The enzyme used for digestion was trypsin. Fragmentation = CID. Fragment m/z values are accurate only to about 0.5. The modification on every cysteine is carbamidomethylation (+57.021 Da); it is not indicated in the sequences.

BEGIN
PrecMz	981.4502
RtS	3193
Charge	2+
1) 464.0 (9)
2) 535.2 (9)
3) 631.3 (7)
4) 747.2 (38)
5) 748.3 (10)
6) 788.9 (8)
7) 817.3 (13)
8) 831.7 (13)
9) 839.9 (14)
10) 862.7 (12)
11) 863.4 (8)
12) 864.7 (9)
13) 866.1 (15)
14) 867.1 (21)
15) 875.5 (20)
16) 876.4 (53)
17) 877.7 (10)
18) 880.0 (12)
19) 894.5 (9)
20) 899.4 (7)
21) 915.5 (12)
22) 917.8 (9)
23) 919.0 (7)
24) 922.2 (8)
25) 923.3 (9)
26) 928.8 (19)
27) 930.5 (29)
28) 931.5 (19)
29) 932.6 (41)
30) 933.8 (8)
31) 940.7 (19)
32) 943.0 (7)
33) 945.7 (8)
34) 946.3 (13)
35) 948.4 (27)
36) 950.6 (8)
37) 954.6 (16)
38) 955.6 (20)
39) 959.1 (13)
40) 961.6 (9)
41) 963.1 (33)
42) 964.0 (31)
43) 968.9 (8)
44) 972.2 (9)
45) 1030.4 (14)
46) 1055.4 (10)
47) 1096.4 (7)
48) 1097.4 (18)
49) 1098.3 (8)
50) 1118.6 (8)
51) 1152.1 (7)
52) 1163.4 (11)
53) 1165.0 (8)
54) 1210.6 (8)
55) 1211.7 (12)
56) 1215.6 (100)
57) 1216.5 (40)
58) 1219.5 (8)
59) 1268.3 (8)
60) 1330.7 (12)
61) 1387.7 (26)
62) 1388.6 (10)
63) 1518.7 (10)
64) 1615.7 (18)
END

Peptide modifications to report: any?
No, none to report.

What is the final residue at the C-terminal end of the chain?
The residue is lysine (K).

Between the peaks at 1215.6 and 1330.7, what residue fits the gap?
They sit 115.1 apart, and that matches aspartate (D) (residue mass 115.0).

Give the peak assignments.
631.3 y(6)
932.6 y(9) +DAD
1118.6 y(11) +DA
1215.6 y(12) +P
1330.7 y(13) +D
1387.7 y(14) +G
1518.7 y(15) +M
839.9 y(16)(2+) +C
875.5 y(17)(2+) +A
747.2 b(7)
1030.4 b(10) +PDA
1615.7 b(16)
748.3 b(7) isotope
933.8 y(9) isotope
1388.6 y(14) isotope

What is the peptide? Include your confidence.
VLACMGDPDADADNAVLSK
Match probability: 99%
Lower-ranked matches: -

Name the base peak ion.
At m/z 1215.6: y(12), corresponding to the last 12 residues (PDADADNAVLSK), charge 1+.

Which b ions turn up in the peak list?
b7, b10 and b16.